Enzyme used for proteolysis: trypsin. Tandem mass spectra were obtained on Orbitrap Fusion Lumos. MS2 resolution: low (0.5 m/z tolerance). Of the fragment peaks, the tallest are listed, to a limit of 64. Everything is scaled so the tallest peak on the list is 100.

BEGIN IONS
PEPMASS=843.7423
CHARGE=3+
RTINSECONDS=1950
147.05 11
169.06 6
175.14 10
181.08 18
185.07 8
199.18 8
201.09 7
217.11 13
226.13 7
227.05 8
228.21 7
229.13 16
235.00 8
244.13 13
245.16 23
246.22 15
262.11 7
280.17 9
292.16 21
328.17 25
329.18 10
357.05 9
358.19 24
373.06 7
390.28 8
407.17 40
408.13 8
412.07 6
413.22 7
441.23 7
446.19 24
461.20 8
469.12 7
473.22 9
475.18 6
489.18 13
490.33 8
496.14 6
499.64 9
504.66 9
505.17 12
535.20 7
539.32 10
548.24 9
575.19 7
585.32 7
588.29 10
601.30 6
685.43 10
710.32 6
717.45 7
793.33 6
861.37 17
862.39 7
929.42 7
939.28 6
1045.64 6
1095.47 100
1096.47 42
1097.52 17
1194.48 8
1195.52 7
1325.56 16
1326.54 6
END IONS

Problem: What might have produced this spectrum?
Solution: YQDLVVEPFLMVPHGEGGDAEAR
Confidence in the match: confident

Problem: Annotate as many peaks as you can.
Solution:
- 175.14: y1
- 446.19: y4
- 861.37: y9
- 499.64: y10++
- 1095.47: y11
- 548.24: y11++
- 1194.48: y12
- 1325.56: y13
- 793.33: y15++
- 292.16: b2
- 407.17: b3
- 229.13: y2-NH3
- 358.19: y3-NH3
- 539.32: y11-H2O++
- 408.13: b3 M+1
- 862.39: y9 M+1
- 1096.47: y11 M+1
- 1195.52: y12 M+1
- 1326.54: y13 M+1

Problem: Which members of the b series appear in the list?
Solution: b2 and b3.